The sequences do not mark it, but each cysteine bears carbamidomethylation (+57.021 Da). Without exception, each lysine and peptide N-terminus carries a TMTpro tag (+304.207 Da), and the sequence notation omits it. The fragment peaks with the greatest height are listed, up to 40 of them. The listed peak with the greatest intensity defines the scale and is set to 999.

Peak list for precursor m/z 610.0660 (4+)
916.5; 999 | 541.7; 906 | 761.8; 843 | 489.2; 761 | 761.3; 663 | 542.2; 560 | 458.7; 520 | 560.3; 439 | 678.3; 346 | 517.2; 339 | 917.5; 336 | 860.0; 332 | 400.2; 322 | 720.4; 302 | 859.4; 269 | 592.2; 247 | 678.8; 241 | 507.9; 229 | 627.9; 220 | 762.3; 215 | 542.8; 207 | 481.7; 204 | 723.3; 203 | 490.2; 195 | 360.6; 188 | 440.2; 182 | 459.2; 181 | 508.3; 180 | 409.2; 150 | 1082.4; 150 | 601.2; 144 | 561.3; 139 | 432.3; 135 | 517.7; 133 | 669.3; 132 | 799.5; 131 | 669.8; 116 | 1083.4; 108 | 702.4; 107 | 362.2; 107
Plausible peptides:
#1 VDNSPVPAGITPDFYAGWAR	90%
Mods: only the fixed ones
Chemical formula: C106[13C]7H166N26[15N]2O32
Theoretical neutral mass: 2436.2398 Da
Mass error: -2.0 ppm
Explained intensity: 63%
Backbone bonds with an ion: 9 of 19
Source protein: Flagellar hook-length control protein FliK (KY5_7610, A0A291QM47)
Explained peaks:
432.3	y3
489.2	y4
560.3	y5
723.3	y6
362.2	y6²⁺
1082.4	y9
541.7	y9²⁺
592.2	y10²⁺
761.8	y14²⁺
859.4	y16²⁺
720.4	b4
409.2	b5²⁺
916.5	b6
627.9	b10²⁺
678.3	b11²⁺
542.2	y5-H2O
702.4	b4-H2O
799.5	b5-H2O
490.2	y4 iso1
561.3	y5 iso1
917.5	b6 iso1
1083.4	y9 iso1

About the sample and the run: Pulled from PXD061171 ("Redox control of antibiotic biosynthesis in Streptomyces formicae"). Sample organism: Streptomyces formicae. Experimental condition: material: whole-cell biomass; medium: SFM agar; time: 5 days growth. Proteolytic enzyme: trypsin. Instrument: Orbitrap Eclipse, CID. Fragments were measured at unit resolution, so match them within 0.5 m/z.